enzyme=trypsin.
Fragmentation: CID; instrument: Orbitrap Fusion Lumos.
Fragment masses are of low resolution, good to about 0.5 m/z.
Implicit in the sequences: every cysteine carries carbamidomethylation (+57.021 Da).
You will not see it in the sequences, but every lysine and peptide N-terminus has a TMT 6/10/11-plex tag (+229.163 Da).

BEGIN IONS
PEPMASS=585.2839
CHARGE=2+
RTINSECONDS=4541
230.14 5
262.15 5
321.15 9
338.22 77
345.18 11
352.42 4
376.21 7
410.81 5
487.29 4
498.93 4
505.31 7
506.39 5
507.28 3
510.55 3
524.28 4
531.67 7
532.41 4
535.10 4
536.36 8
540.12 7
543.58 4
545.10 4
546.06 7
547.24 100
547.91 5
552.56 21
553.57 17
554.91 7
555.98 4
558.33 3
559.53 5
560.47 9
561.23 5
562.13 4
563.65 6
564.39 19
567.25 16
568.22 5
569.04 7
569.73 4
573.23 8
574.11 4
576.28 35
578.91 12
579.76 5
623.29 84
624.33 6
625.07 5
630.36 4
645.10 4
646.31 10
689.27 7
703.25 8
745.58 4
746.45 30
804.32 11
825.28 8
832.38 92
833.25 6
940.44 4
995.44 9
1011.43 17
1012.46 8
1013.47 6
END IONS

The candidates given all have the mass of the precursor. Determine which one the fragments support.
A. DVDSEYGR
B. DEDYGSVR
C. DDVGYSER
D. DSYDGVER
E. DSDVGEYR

E, namely DSDVGEYR. How many b and y ions does each candidate match? 7 for A, 3 for B, 4 for C, 4 for D and 11 for E.

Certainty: high
Identified fragments:
y2-17: 321.15
y2: 338.22
b1: 345.18
y4: 524.28
b3: 547.24
parent-18^2: 576.28
y5: 623.29
y5+i: 624.33
b4: 646.31
b5: 703.25
y7: 825.28
b6: 832.38
b6+i: 833.25
b7: 995.44